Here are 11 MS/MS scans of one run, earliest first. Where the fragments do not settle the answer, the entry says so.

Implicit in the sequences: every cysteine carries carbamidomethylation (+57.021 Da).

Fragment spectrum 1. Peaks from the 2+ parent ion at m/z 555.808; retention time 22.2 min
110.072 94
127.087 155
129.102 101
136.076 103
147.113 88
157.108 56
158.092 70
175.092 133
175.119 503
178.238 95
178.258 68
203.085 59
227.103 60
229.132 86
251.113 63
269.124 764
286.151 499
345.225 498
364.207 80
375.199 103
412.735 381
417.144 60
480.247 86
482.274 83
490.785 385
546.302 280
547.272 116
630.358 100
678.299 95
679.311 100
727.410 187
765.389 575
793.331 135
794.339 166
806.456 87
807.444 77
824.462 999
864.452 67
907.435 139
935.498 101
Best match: ERPPGLDVAR isolated at M+1 0.99
Precursor neutral mass: 1109.601 Da (M+1 peak)
What each peak is:
  157.108 y1-H2O
  158.092 y1-NH3
  175.119 y1
  229.132 y2-NH3
  269.124 b2-NH3
  286.151 b2
  345.225 y3
  364.207 y7(2+)
  412.735 y8(2+)
  480.247 PPGLD internal
  482.274 y9-NH3(2+)
  490.785 y9(2+)
  546.302 parent-H2O(2+)
  630.358 y6
  727.410 y7
  765.389 b7
  806.456 y8-H2O
  824.462 y8
  864.452 b8
  935.498 b9

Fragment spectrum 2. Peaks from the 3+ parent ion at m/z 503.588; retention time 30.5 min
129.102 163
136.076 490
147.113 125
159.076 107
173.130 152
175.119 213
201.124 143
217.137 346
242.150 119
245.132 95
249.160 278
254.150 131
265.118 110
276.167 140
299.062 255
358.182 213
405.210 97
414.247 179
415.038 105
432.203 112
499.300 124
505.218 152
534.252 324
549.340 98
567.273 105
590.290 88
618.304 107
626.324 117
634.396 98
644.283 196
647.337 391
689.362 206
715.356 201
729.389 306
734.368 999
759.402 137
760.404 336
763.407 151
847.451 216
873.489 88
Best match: MIYLNNAATSWPK 0.25; else VYITSQN(deam)HGYAVR 0.25; else VYITSQ(deam)NHGYAVR 0.10
Precursor neutral mass: 1507.742 Da
What each peak is, taking the likeliest candidate:
  129.102 y1-H2O
  136.076 imm. Y
  147.113 y1
  217.137 a2
  245.132 b2
  618.304 b5-NH3
  689.362 y6
  760.404 y7

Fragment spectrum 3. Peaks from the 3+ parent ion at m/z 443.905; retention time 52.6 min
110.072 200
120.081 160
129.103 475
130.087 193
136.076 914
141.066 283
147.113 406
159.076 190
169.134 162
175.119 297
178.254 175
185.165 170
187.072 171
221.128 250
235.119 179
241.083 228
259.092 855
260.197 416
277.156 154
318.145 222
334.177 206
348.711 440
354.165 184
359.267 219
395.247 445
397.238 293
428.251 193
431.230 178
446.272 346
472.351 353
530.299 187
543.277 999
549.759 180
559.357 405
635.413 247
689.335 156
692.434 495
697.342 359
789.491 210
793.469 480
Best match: ADTFTPHLTLGR isolated at M+1 0.99
Precursor neutral mass: 1328.693 Da (M+1 peak)
What each peak is:
  110.072 imm. H
  120.081 imm. F
  159.076 a2
  175.119 y1
  187.072 b2
  348.711 y6(2+)
  397.238 y7(2+)
  446.272 y4
  559.357 y5
  793.469 y7

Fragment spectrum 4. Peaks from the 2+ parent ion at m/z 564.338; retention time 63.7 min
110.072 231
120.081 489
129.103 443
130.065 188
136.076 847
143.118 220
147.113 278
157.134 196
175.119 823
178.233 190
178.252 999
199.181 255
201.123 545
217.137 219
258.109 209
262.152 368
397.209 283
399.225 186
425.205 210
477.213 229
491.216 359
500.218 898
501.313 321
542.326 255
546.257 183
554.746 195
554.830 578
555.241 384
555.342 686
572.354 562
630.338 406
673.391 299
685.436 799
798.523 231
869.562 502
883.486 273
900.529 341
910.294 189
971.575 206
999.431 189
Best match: QEAILAGVGLR isolated at M+1 0.90
Precursor neutral mass: 1126.661 Da (M+1 peak)
What each peak is:
  175.119 y1
  258.109 b2
  425.205 b4-NH3
  501.313 y5
  554.830 parent-H2O(2+)
  572.354 y6
  685.436 y7
  798.523 y8
  869.562 y9

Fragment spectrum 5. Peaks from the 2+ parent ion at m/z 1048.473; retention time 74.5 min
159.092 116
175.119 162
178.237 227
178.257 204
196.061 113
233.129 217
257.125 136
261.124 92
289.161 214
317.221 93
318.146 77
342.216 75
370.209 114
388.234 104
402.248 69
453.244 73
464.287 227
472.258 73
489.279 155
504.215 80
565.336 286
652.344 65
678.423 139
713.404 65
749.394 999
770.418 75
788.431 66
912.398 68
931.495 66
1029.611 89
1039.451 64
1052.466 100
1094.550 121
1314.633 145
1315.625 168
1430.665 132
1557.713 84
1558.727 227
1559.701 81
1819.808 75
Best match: EM(ox)PYGADGYYSEEALINR isolated at M+2 0.90
Precursor neutral mass: 2094.931 Da (M+2 peak)
What each peak is:
  175.119 y1
  289.161 y2
  402.248 y3
  931.495 y8
  1094.550 y9
  1314.633 y11
  1557.713 y14
  1558.727 y14 13C

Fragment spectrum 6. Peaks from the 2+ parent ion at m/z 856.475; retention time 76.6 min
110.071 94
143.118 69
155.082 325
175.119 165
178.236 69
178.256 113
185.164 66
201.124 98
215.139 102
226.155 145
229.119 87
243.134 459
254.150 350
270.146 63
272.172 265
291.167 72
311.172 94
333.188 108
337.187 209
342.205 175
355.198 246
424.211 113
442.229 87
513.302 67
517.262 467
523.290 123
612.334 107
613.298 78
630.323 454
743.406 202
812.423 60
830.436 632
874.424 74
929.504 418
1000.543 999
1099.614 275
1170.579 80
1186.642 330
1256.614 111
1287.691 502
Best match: GIPGVTSVAVSLPAESAR isolated at M+1 0.99
Precursor neutral mass: 1710.935 Da (M+1 peak)
What each peak is:
  143.118 a2
  155.082 PG internal
  175.119 y1
  201.124 VT internal
  254.150 PGV internal
  333.188 y3
  355.198 PGVT internal
  442.229 PGVTS internal
  612.334 b7
  613.298 y6-NH3
  630.323 y6
  743.406 y7
  812.423 y8-H2O
  830.436 y8
  929.504 y9
  1000.543 y10
  1099.614 y11
  1186.642 y12
  1287.691 y13

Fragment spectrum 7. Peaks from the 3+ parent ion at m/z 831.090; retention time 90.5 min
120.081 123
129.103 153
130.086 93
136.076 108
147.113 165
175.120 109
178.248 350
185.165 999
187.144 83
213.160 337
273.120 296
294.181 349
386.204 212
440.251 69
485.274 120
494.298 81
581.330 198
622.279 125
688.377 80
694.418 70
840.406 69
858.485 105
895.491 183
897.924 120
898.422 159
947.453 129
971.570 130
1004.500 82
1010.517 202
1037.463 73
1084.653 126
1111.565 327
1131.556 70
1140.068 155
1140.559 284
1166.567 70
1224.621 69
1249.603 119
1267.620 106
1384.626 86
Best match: LVSGQLVDSSGTTITDSNISTVFK + a sodium ion in place of a proton (+21.982 Da) (site open) 0.90
Precursor neutral mass: 2490.248 Da
What each peak is:
  120.081 imm. F
  129.103 y1-H2O
  130.086 y1-NH3
  147.113 y1
  185.165 a2
  213.160 b2
  273.120 SGQ internal
  294.181 y2
  386.204 SGQL internal
  485.274 b5
  494.298 y4
  581.330 y5
  694.418 y6
  895.491 y8
  897.924 y17(2+)
  898.422 y17(2+) 13C
  947.453 y18(2+)
  1010.517 y9
  1111.565 y10
  1166.567 b12
  1249.603 b13-H2O
  1267.620 b13

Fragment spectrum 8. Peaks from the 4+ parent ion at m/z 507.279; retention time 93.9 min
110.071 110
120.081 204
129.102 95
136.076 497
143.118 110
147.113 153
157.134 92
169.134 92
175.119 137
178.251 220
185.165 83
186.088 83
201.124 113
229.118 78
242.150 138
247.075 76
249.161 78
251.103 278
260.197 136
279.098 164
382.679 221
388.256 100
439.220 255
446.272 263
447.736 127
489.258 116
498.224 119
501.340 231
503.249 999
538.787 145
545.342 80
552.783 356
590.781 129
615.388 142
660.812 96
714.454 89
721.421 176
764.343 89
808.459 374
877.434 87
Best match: HDFLNHLQVISGYLQLK isolated at M+1 0.99
Precursor neutral mass: 2025.087 Da (M+1 peak)
What each peak is:
  110.071 imm. H
  120.081 imm. F
  129.102 y1-H2O
  136.076 imm. Y
  147.113 y1
  201.124 IS internal
  242.150 LQ internal
  260.197 y2
  382.679 b6(2+)
  388.256 y3
  439.220 b7(2+)
  501.340 y4
  503.249 b8(2+)
  552.783 b9(2+)
  721.421 y6
  764.343 b6
  808.459 y7
  877.434 b7

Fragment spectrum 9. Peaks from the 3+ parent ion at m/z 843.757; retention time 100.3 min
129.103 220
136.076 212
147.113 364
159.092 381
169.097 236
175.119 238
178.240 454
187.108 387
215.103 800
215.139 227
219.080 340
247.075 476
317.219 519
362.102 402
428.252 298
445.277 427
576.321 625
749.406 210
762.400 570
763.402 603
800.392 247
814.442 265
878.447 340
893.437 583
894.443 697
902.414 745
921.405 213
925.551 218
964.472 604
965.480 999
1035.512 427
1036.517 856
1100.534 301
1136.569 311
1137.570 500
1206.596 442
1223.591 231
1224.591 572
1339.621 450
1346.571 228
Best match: GYPDGGLHTDQPVSLLEAAVM(ox)VSR isolated at M+1 0.55
Precursor neutral mass: 2528.249 Da (M+1 peak)
What each peak is:
  136.076 imm. Y
  175.119 y1
  749.406 y7
  814.442 y8-CH4SO
  878.447 y8

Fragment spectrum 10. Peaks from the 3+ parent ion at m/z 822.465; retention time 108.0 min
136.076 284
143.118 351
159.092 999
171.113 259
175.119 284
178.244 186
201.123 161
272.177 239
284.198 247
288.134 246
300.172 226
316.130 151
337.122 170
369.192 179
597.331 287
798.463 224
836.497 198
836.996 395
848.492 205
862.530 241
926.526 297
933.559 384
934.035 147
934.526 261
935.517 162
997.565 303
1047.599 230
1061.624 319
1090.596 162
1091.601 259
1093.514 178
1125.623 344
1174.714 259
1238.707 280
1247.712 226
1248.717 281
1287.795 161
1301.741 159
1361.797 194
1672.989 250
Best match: GILWEAVTATALLQAGAHILLM(ox)R isolated at M+1 0.90
Precursor neutral mass: 2464.373 Da (M+1 peak)
What each peak is:
  143.118 a2
  159.092 imm. W
  171.113 b2
  175.119 y1
  284.198 b3
  798.463 y6
  848.492 y16(2+)
  862.530 y8-CH4SO
  926.526 y8
  997.565 y9
  1061.624 y10-CH4SO
  1125.623 y10
  1174.714 y11-CH4SO
  1238.707 y11
  1287.795 y12-CH4SO

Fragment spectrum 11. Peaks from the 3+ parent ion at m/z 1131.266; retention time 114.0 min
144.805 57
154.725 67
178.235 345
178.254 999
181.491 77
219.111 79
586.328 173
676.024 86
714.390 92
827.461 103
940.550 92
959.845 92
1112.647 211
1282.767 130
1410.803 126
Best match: GAVLASDAFFPFGDTVELAAGAGITAIIQPGGSIR isolated at M+2 0.60
Precursor neutral mass: 3390.776 Da (M+2 peak)
What each peak is:
  586.328 y6
  714.390 y7
  827.461 y8
  940.550 y9
  1112.647 y11
  1282.767 y13
  1410.803 y15

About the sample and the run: The sample was sourced from Moorella thermoacetica ATCC 39073. Sample details: strain: ATCC 39073. Enzymatic digestion was performed using trypsin. Measured on Orbitrap Fusion Lumos (HCD).